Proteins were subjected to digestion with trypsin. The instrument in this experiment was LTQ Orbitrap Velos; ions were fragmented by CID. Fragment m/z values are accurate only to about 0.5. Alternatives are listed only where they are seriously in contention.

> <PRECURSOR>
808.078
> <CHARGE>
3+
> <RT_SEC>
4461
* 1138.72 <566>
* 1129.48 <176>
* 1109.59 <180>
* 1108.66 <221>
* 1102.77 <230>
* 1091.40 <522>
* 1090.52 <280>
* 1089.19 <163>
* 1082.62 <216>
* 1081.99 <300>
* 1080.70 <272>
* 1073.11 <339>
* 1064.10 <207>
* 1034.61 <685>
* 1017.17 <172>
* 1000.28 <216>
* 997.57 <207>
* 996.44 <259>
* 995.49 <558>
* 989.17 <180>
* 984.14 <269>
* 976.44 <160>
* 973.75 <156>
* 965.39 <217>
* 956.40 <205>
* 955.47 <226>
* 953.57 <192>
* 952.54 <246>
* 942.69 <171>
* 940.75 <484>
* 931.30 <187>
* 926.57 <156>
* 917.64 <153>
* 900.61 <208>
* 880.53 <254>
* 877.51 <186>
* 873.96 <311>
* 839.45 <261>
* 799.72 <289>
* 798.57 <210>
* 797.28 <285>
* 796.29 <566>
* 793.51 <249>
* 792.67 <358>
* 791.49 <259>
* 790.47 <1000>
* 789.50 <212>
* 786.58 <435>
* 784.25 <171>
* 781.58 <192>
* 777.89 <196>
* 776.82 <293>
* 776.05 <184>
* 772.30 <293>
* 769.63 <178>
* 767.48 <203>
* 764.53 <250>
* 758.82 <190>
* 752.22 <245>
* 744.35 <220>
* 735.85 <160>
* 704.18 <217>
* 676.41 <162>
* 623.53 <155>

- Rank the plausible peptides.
  IQITSPAQLQSFLDQEESM(ox)LK (confident)

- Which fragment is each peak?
  y18²⁺ (1034.61); b20²⁺ (1138.72); y8 (995.49); y19²⁺ (1091.40); y16²⁺ (940.75); y13²⁺ (792.67); b19-H2O²⁺ (1073.11); b19²⁺ (1081.99); b10 (1080.70); y17²⁺ (984.14); b8 (839.45); y8 13C (996.44); y7 (880.53); b9 (952.54); y6 (752.22); y9 (1108.66); b16²⁺ (900.61); b9 13C (953.57); y9 13C (1109.59); y12²⁺ (735.85); y5 or b6-NH3 (623.53)

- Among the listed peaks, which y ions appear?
  y6, y7, y8, y9, y12, y13, y16, y17, y18 and y19.